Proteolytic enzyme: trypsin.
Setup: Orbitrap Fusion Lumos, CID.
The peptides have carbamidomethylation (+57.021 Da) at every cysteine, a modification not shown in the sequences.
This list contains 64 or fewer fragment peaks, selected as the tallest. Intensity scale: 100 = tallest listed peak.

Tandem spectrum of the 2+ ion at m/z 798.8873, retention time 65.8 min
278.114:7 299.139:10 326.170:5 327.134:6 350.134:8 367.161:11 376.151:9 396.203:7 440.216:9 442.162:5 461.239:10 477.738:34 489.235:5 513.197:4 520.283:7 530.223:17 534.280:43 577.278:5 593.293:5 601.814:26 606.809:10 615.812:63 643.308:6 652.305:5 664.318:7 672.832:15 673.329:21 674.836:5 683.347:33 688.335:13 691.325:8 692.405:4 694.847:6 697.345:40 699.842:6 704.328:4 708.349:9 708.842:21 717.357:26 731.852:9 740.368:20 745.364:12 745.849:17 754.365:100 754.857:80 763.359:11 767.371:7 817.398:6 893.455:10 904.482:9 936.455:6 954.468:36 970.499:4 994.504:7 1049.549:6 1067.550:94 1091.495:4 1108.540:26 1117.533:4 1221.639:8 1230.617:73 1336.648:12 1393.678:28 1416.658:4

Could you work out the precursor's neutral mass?
Evaluating 2 × (m/z − 1.00728) gives 1595.760 Da.

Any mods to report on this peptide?
No, none.

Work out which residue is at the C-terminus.
Alanine, A.

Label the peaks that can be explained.
278.114: int YN, 299.139: int YY-CO, 326.170: int PDI, 327.134: int YY, 350.134: y3-NH3+, 367.161: y3+, 376.151: b3+, 440.216: int IYY, 461.239: a4+, 477.738: b8++, 489.235: b4+, 513.197: y4-NH3+, 530.223: y4+, 534.280: b9++, 577.278: int HIYY, 606.809: b10-H2O++, 615.812: b10++, 643.308: y5+, 688.335: b11-H2O++, 697.345: b11++, 704.328: b6+, 708.349: y12-H2O++, 708.842: y12-NH3++, 717.357: y12++, 745.364: b12-H2O++, 745.849: b12-NH3++, 754.365: b12++, 817.398: b7+, 893.455: y7+, 936.455: b8-H2O+, 954.468: b8+, 994.504: y8+, 1049.549: b9-H2O+, 1067.550: b9+, 1108.540: y9+, 1221.639: y10+, 1230.617: b10+, 1336.648: y11+, 1393.678: b11+

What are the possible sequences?
YPDINTIHIYYNA [confident, 99%]

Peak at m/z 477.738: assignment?
The peak at m/z 477.738 belongs to b8++, i.e. the first 8 residues (YPDINTIH), charge 2+.